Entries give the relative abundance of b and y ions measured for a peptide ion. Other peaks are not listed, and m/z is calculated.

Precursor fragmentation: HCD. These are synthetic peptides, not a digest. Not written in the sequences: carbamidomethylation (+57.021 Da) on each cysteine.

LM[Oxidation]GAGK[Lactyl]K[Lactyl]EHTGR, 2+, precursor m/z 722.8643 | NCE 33
175.119 [14.2] = y1
232.140 [19.3] = y2
261.127 [18.1] = b2
318.148 [16.7] = b3
333.188 [30.7] = y3
470.247 [44.8] = y4
528.775 [20.3] = y8++
592.805 [32.0] = y10++
599.290 [35.7] = y5
799.406 [34.5] = y6
1056.543 [53.8] = y8
1184.602 [100.0] = y10

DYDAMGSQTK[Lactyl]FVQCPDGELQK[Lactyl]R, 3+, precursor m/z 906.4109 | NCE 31
175.119 [21.0] = y1
279.098 [19.6] = b2
308.692 [0.2] = y4++
375.235 [16.7] = y2
394.124 [35.6] = b3
401.725 [1.0] = y6++
465.162 [26.0] = b4
503.294 [10.2] = y3
507.764 [22.9] = y8++
587.780 [0.5] = y9++
596.202 [6.1] = b5
616.378 [18.8] = y4
651.809 [0.3] = y10++
653.224 [4.1] = b6
708.311 [1.1] = b12++
740.256 [1.4] = b7
745.420 [3.0] = y5
802.442 [35.2] = y6
868.314 [2.0] = b8
874.935 [1.4] = y13++
917.469 [15.7] = y7
969.362 [2.0] = b9
986.906 [0.5] = b17++
1014.521 [100.0] = y8
1169.478 [3.0] = b10
1302.611 [0.4] = y10
1316.546 [2.7] = b11
1415.615 [1.4] = b12
1543.673 [0.4] = b13

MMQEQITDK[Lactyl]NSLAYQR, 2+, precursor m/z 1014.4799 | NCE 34
175.119 [100.0] = y1
466.241 [25.3] = y3
537.278 [35.1] = y4
1051.553 [37.1] = y8
1166.580 [24.8] = y9
1267.628 [45.8] = y10
1380.712 [36.8] = y11

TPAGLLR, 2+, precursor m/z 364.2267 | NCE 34
175.119 [100.0] = y1
199.108 [1.8] = b2
270.145 [39.6] = b3
288.203 [11.7] = y2
327.166 [62.5] = b4
401.287 [3.1] = y3
440.250 [13.4] = b5

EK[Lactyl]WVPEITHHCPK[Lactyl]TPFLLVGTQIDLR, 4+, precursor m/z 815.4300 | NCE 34
175.119 [12.6] = y1
288.203 [43.1] = y2
330.166 [29.0] = b2
403.230 [7.1] = y3
516.245 [22.9] = b3
516.314 [9.4] = y4
615.314 [13.1] = b4
644.373 [10.1] = y5
745.420 [16.7] = y6
802.442 [100.0] = y7
893.933 [1.6] = b13++
901.510 [45.8] = y8
1014.594 [24.1] = y9
1127.678 [7.5] = y10
1274.747 [2.1] = y11
1371.799 [4.5] = y12

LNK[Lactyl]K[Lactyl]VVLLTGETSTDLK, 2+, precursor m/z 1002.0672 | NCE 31
147.113 [75.7] = y1
228.134 [27.0] = b2
260.197 [23.1] = y2
375.224 [7.8] = y3
428.250 [100.0] = b3
476.271 [8.6] = y4
563.304 [13.2] = y5
577.363 [1.0] = b9++
628.366 [54.6] = b4
638.853 [2.4] = y12++
664.351 [23.1] = y6
688.388 [1.8] = y13++
727.435 [37.3] = b5
788.446 [5.3] = y14++
793.394 [20.7] = y7
826.503 [34.2] = b6
850.415 [51.2] = y8
888.504 [17.4] = y15++
939.587 [20.2] = b7
951.463 [92.1] = y9
1052.671 [3.1] = b8
1064.547 [71.9] = y10
1177.631 [71.7] = y11
1276.699 [99.2] = y12
1339.783 [0.5] = b11
1375.768 [52.1] = y13
1575.884 [9.8] = y14
1743.938 [0.9] = b15
1776.000 [1.6] = y15

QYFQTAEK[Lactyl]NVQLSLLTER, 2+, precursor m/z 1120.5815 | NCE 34
175.119 [93.7] = y1
292.129 [37.5] = b2
304.162 [18.9] = y2
405.209 [38.9] = y3
439.198 [49.5] = b3
518.293 [18.6] = y4
631.377 [16.8] = y5
718.409 [62.1] = y6
831.493 [55.8] = y7
959.552 [85.2] = y8
1058.620 [41.9] = y9
1172.663 [100.0] = y10
1372.779 [87.3] = y11
1501.822 [73.6] = y12
1572.859 [85.3] = y13
1673.907 [65.7] = y14
1801.965 [17.1] = y15
1949.034 [12.3] = y16

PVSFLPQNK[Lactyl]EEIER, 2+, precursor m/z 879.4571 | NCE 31
175.119 [16.5] = y1
197.128 [23.8] = b2
284.160 [30.7] = b3
304.162 [5.0] = y2
417.246 [4.9] = y3
431.229 [33.4] = b4
495.249 [0.8] = y7++
544.313 [11.2] = b5
546.288 [6.3] = y4
559.278 [2.6] = y8++
607.804 [12.7] = y9++
664.346 [3.3] = y10++
675.331 [7.0] = y5
781.396 [5.7] = y12++
875.447 [6.1] = y6
989.490 [4.5] = y7
1083.583 [2.2] = b9
1117.548 [4.6] = y8
1214.601 [100.0] = y9
1327.685 [8.0] = y10
1474.754 [4.3] = y11

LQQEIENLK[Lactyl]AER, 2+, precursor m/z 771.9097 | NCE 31
175.119 [44.3] = y1
242.150 [100.0] = b2
304.162 [15.9] = y2
370.208 [29.6] = b3
375.199 [45.4] = y3
401.725 [0.5] = y6++
466.246 [5.3] = y7++
499.251 [20.6] = b4
522.788 [0.8] = y8++
575.315 [37.6] = y4
587.309 [6.6] = y9++
612.335 [2.9] = b5
620.333 [1.0] = b10++
651.338 [0.9] = y10++
688.399 [20.9] = y5
715.368 [3.9] = y11++
802.442 [44.4] = y6
855.421 [1.4] = b7
931.484 [81.8] = y7
968.505 [0.6] = b8
1044.568 [59.3] = y8
1173.611 [54.3] = y9
1301.670 [95.3] = y10
1368.701 [0.3] = b11
1429.728 [1.4] = y11

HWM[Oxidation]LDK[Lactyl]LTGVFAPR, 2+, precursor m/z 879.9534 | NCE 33
175.119 [25.1] = y1
272.172 [20.6] = y2
324.146 [100.0] = b2
343.209 [13.7] = y3
490.277 [16.5] = y4
646.367 [26.0] = y6
699.292 [7.4] = b5
747.415 [42.7] = y7
860.499 [29.7] = y8
899.408 [5.6] = b6
1060.615 [45.4] = y9
1175.642 [39.5] = y10
1288.726 [54.3] = y11
1435.761 [23.5] = y12
1621.841 [7.9] = y13

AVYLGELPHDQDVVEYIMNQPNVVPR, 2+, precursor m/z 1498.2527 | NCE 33
171.113 [16.2] = b2
175.119 [27.9] = y1
272.172 [81.6] = y2
334.176 [77.6] = b3
371.240 [32.2] = y3
447.260 [14.4] = b4
470.309 [9.6] = y4
504.282 [14.4] = b5
584.352 [8.2] = y5
633.324 [52.8] = b6
681.404 [100.0] = y6
746.408 [18.2] = b7
809.463 [27.9] = y7
923.506 [41.5] = y8
980.520 [12.3] = b9
1054.546 [77.2] = y9
1077.026 [20.0] = y18++
1095.547 [14.8] = b10
1125.552 [84.1] = y19++
1167.630 [44.7] = y10
1182.094 [15.9] = y20++
1223.605 [9.9] = b11
1275.126 [12.4] = y22++
1330.694 [71.9] = y11
1331.668 [30.2] = y23++
1338.632 [21.4] = b12
1413.200 [12.1] = y24++
1437.701 [17.5] = b13
1459.736 [78.5] = y12
1558.805 [49.6] = y13
1657.873 [44.0] = y14
1665.812 [8.5] = b15
1772.900 [18.7] = y15
1900.959 [21.9] = y16

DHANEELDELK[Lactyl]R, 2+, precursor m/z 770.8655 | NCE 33
175.119 [20.9] = y1
253.093 [100.0] = b2
324.130 [36.1] = b3
375.235 [4.4] = y2
438.173 [9.2] = b4
488.319 [8.7] = y3
567.216 [6.2] = b5
617.362 [21.7] = y4
696.258 [5.6] = b6
713.352 [9.9] = y11++
732.389 [10.0] = y5
809.342 [3.9] = b7
845.473 [14.4] = y6
924.369 [3.6] = b8
974.515 [18.1] = y7
1053.412 [3.1] = b9
1103.558 [15.7] = y8
1166.496 [2.2] = b10
1217.601 [45.8] = y9
1288.638 [60.3] = y10